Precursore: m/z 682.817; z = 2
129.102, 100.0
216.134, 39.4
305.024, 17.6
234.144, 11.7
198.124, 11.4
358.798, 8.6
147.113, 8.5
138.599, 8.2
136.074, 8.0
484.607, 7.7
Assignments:
mz,ion
147.113,y1 +K
216.134,b2 +KS
129.102,y1-H2O
198.124,b2-H2O
Ranking:
1. KSEDDETREQK	uncertain, 60%
Measured neutral mass: 1363.619 Da

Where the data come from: Species sampled: Bacillus subtilis subsp. subtilis str. 168. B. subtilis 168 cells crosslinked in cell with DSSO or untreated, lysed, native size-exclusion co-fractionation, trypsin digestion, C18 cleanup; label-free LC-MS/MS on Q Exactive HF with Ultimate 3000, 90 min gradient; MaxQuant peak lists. Recorded for this sample: strain: 168. Digested with trypsin.